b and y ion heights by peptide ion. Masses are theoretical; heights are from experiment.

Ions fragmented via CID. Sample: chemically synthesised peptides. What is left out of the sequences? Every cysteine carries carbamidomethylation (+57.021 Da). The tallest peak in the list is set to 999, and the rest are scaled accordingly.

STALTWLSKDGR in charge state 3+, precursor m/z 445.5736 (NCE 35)
159.092	1	Imm-W
175.119	1	y1
189.087	90	b2
232.140	20	y2
238.135	2	y4^2
260.124	16	b3
281.651	5	y5^2
338.193	6	y6^2
347.167	21	y3
373.208	16	b4
431.233	85	y7^2
474.256	9	b5
475.262	1	y4
481.756	58	y8^2
494.777	7	b9^2
538.298	217	y9^2
552.290	16	b10^2
562.294	5	y5
573.817	999	y10^2
580.801	4	b11^2
624.341	27	y11^2
660.335	3	b6
675.378	1	y6
773.419	1	b7
860.451	1	b8
861.458	1	y7

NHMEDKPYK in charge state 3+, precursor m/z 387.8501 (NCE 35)
147.113	106	y1
192.078	15	b3^2
204.118	60	y3^2
252.109	166	b2
268.166	243	y4^2
310.176	716	y2
314.113	63	b5^2
325.679	733	y5^2
378.161	999	b6^2
407.229	312	y3
426.687	69	b7^2
455.721	305	y7^2
508.219	342	b8^2
512.192	292	b4
524.250	94	y8^2
627.219	127	b5
650.351	27	y5
755.314	17	b6
779.393	11	y6
852.367	2	b7
910.434	2	y7

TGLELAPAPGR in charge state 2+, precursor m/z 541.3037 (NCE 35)
159.076	1	b2
175.119	3	y1
232.140	2	y2
249.145	3	y5^2
272.160	25	b3
284.664	1	y6^2
329.193	90	y3
341.206	1	y7^2
400.230	20	y4
401.203	92	b4
405.727	4	y8^2
462.269	23	y9^2
497.283	999	y5
514.287	178	b5
568.320	431	y6
585.324	596	b6
681.404	161	y7
682.377	59	b7
753.414	75	b8
810.447	74	y8
850.467	3	b9
907.488	3	b10
923.531	3	y9
980.552	1	y10